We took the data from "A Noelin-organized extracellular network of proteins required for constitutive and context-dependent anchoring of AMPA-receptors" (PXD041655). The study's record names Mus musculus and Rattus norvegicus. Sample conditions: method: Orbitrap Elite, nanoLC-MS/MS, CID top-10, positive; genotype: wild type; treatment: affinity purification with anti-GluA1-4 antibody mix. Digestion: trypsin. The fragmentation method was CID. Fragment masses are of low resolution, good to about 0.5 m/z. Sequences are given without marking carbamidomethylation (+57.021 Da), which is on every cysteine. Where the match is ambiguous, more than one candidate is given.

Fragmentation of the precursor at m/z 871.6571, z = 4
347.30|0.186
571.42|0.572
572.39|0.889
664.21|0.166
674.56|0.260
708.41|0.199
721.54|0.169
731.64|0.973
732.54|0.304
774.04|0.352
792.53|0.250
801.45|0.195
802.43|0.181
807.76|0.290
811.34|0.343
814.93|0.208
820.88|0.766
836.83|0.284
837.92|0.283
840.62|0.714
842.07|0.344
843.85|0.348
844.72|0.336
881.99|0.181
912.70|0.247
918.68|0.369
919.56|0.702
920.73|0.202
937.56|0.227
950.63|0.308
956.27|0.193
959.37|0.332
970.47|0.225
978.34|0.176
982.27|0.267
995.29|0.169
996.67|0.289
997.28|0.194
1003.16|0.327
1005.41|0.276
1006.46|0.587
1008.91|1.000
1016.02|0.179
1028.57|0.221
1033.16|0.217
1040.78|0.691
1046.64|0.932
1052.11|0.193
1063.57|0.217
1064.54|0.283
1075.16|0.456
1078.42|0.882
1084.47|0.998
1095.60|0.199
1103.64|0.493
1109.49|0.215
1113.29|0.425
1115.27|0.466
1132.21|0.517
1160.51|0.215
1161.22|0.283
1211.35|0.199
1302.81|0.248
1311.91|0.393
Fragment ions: y3 +ISK = 347.30; y6 +TLL = 674.56; y7 +G = 731.64; y9 +GM = 919.56; y10 +S = 1006.46; y11 +G = 1063.57; y18²⁺ = 836.83; y22²⁺ = 1095.60; y24³⁺ +QG = 792.53; b9 = 1109.49; b14²⁺ = 842.07; b18²⁺ = 1075.16; b19²⁺ +G = 1103.64; b20²⁺ +G = 1132.21; b21²⁺ +G = 1160.51; b22²⁺ +T = 1211.35; b25²⁺ +GSG = 1311.91; b26³⁺ +M = 918.68; b27³⁺ +G = 937.56; b29³⁺ +TL = 1008.91; b31³⁺ +LI = 1084.47; b8-H2O = 978.34; b25-H2O²⁺ = 1302.81; b12²⁺ or b6 = 721.54; b30³⁺ or y11-NH3 = 1046.64; y7 iso1 = 732.54; y9 iso1 = 920.73
Match: KESESCDCLQGFQLT[Formyl]HSLGGGTGSGMGTLLISK (0.50) / KESESCDCLQGFQLTHS[Formyl]LGGGTGSGMGTLLISK (0.25)